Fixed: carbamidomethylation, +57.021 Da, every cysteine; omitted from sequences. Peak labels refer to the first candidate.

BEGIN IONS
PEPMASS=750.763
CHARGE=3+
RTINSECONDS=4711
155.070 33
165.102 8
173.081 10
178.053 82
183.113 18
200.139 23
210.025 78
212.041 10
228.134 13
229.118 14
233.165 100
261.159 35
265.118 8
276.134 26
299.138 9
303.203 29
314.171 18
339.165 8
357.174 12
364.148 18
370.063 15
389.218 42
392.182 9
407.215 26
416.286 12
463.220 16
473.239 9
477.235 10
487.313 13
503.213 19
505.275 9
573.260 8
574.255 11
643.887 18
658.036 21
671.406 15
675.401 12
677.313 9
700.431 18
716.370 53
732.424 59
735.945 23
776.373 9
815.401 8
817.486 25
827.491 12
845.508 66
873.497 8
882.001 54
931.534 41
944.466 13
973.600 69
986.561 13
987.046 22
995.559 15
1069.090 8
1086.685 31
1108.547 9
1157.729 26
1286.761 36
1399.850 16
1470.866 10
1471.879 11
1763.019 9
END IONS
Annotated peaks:
m/z 303.20: y3
m/z 416.29: y4
m/z 675.40: y7
m/z 732.42: y8
m/z 845.51: y9
m/z 973.60: y10
m/z 487.31: y10^2
m/z 1086.69: y11
m/z 1157.73: y12
m/z 1286.76: y13
m/z 643.89: y13^2
m/z 1399.85: y14
m/z 700.43: y14^2
m/z 1470.87: y15
m/z 735.95: y15^2
m/z 817.49: y16^2
m/z 1763.02: y17
m/z 882.00: y17^2
m/z 931.53: y18^2
m/z 995.56: y19^2
m/z 1069.09: y20^2
m/z 261.16: b2
m/z 389.22: b3
m/z 827.49: y9-18
m/z 873.50: y17-17^2
m/z 986.56: y19-18^2
m/z 987.05: y19-17^2
m/z 233.17: a2
m/z 200.14: int(QV-28)
m/z 228.13: int(QV)
m/z 229.12: int(VE)
m/z 276.13: int(FQ)
m/z 314.17: int(AIE)
m/z 339.17: int(QVE-18)
m/z 357.17: int(QVE)
m/z 364.15: int(EYA)
m/z 392.18: int(VEY)
m/z 463.22: int(VEYA)
m/z 477.24: int(EYAI)
m/z 1471.88: y15 M+1
Interpretation: LFQVEYAIEAIKLGSTAIGVK - 99%
PTMs: none
Theoretical neutral mass: 2249.2671 Da
Matched intensity: 67%
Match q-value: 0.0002

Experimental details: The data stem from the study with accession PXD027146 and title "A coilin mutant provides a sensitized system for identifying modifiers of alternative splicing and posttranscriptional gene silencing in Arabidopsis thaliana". Source organism: Arabidopsis thaliana. Recorded for this sample: strain: Col-0; material: seedlings; time: 2 weeks old. Protein digestion was performed with trypsin. Acquired on Q Exactive with HCD.